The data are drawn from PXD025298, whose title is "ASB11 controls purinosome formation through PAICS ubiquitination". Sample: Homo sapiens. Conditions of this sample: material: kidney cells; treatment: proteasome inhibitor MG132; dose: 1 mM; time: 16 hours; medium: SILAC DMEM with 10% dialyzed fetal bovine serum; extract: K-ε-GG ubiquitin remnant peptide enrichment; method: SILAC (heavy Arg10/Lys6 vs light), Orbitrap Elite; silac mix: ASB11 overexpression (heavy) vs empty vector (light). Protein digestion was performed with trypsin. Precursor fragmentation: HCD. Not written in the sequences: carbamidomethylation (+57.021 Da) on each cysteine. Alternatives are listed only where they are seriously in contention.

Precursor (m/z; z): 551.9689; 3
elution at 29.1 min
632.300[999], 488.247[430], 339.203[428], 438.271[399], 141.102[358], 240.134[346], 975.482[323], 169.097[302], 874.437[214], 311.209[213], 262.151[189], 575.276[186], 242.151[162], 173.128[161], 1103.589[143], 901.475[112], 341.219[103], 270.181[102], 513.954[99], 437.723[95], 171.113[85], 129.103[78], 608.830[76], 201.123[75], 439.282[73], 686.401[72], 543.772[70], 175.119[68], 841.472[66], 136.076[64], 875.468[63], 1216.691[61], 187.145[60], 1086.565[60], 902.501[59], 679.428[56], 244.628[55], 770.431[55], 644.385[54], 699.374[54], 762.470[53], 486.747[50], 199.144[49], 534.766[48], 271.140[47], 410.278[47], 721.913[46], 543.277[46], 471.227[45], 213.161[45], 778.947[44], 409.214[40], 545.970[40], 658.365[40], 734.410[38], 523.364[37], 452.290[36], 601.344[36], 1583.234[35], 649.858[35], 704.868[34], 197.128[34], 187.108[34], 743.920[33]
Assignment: PAAVVLQTK(+114.04)GSPESR
Chance of being right: 0.99
Modified residues: a diglycine remnant of ubiquitin on K9
Chemical formula: C70H120N22O24
Theoretical neutral mass: 1652.8846 Da
Share of listed intensity explained: 71%
Precursor neutral mass: 1652.885 Da
Stretches of unproven order: P1-A2, L6-Q7, P12-E13
Fragment annotation: 632.300 is y6 | 488.247 is y4 | 339.203 is b4 | 438.271 is b5 | 141.102 is a2 | 240.134 is b3 | 975.482 is y8 | 169.097 is b2 | 874.437 is y7 | 311.209 is a4 | 262.151 is y2 | 575.276 is y5 | 242.151 is LQ internal | 341.219 is VLQ internal | 270.181 is AVV internal | 437.723 is y7^2+ | 171.113 is AV internal | 439.282 is b5 M+1 | 175.119 is y1 | 244.628 is y4^2+ | 699.374 is y12-NH3^2+ | 199.144 is VV internal | 410.278 is a5 | 543.277 is y9-H2O^2+ | 213.161 is VL internal | 545.970 is prec-H2O^3+